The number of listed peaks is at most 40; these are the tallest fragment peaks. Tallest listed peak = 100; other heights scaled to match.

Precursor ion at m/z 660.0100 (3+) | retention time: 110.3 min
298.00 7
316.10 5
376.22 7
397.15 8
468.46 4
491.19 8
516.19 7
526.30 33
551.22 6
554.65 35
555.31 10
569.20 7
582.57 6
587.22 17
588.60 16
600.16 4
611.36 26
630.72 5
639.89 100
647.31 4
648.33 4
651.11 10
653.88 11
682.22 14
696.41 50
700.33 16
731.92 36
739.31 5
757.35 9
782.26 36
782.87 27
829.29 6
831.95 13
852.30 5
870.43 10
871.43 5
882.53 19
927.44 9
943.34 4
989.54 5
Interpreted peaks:
  376.22 y1 +K(tmt)
  526.30 y6^2
  611.36 y8^2 +IG
  639.89 y9^2 +G
  696.41 y10^2 +I
  731.92 y11^2 +A
  782.26 y12^2 +T
  831.95 y13^2 +V
  882.53 y14^2 +T
  588.60 y14^3
  316.10 b3 +DVT
  516.19 b5 +VT
  587.22 b6 +A
  700.33 b7 +I
  757.35 b8 +G
  870.43 b9 +I
  927.44 b10 +G
  630.72 y9-18^2
  298.00 b3-18
  397.15 b4-18
  569.20 b6-18
  739.31 b8-18
  554.65 y7^2 or y13^3
  653.88 prec-18^3
  871.43 b9+i
Potential peptides:
* DVTVTAIGIGDM(ox)FHEK(tmt)	0.99
Molecular formula: C84[13C]4H141N20[15N]O28S | Precursor error: +0.1 ppm | Bonds covered: 10 of 15 | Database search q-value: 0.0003 | Taxon: Homo sapiens | Neutral mass: 1977.008 Da | Residues the ladder does not order: D1-V2, D11-E15

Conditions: Species: Homo sapiens. For digestion, trypsin was used. Fragmentation: CID; instrument: Orbitrap Fusion. Fragment tolerance: 0.5 m/z.